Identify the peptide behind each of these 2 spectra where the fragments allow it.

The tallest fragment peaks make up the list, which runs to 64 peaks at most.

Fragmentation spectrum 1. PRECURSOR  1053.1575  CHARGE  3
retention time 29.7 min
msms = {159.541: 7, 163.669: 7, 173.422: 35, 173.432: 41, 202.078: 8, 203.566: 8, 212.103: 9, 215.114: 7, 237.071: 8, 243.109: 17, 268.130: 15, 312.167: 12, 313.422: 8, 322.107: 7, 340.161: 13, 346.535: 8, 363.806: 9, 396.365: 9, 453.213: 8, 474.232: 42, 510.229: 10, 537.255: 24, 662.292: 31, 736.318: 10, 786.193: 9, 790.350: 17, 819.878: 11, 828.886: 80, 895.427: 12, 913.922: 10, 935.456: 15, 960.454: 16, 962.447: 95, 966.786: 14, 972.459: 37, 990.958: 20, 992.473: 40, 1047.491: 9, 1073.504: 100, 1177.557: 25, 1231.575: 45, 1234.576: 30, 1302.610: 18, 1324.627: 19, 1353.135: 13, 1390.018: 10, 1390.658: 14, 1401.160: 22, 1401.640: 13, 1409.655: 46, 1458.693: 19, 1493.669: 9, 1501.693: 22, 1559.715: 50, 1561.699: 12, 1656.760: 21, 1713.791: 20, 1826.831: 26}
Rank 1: GGAGPP(ox)GPEGGKGAAGPP(ox)GPP(ox)GSAGTP(ox)GLQGMP(ox)GER
Confidence in the match: 75%
Runners-up: something unlisted 25%
Interpreted peaks: y10 1073.504, y20(2+) 962.447, y17(2+) 828.886, y16 1559.715, y31(2+) 1409.655, y12 1231.575, y4 474.232, b25(2+) 992.473, y6 662.292, b16 1234.576, y19 1826.831, b15 1177.557, y10(2+) 537.255, y31-17(2+) 1401.160, b19 1501.693, y17 1656.760, y21(2+) 990.958, y18 1713.791, y29(2+) 1324.627, y13 1302.610, y7 790.350, b4 243.109, y9 960.454, internal GPP(ox) 268.130, y30(2+) 1353.135, b5 340.161, a5 312.167, y17-18(2+) 819.878, y19(2+) 913.922, b7 510.229, b9 736.318, prec-17(3+) 1047.491, b6 453.213, a4 215.114

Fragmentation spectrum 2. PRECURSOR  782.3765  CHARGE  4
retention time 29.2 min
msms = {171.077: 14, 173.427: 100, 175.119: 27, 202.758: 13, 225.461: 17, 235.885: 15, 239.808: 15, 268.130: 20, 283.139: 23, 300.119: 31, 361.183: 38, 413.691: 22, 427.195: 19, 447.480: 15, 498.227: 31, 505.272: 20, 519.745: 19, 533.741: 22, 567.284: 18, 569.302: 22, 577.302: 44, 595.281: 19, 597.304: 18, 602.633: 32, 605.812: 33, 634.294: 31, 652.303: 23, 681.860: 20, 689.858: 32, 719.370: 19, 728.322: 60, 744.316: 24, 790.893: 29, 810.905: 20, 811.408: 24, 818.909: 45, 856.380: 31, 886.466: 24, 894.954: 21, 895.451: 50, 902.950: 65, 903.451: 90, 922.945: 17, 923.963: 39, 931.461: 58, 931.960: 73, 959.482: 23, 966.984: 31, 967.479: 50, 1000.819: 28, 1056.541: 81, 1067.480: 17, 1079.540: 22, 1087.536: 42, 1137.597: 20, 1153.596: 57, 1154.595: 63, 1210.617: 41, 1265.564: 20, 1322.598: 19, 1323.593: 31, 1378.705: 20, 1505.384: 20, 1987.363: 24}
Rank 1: GAP(ox)GEKGEGGPP(ox)GAAGPAGGSGPAGPP(ox)GP(ox)QGVKGER
Confidence in the match: 35%
Runners-up: something unlisted 65%
Interpreted peaks: y20(2+) 13C 903.451, y10 1056.541, y21(2+) 13C 931.960, y20(2+) 902.950, y11 13C 1154.595, y21(2+) 931.461, y11 1153.596, y22(2+) 13C 967.479, y18(2+) 818.909, y11(2+) 577.302, y25(2+) 1087.536, y12 1210.617, y3 361.183, y12(2+) 605.812, y14(2+) 689.858, b10 856.380, y22(2+) 966.984, internal P(ox)GE 300.119, y1 175.119, y8 886.466, internal GPAG 283.139, b12(2+) 533.741, y14 1378.705, internal GPP(ox) 268.130, internal PAGGSG 427.195, b16 1322.598, b7-18 595.281, y12-17(2+) 597.304, y21-17(2+) 922.945

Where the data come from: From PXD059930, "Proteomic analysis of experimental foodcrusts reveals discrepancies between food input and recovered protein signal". Peptides were produced with trypsin as the protease. For these measurements the instrument was Orbitrap Fusion and fragmentation was done by HCD.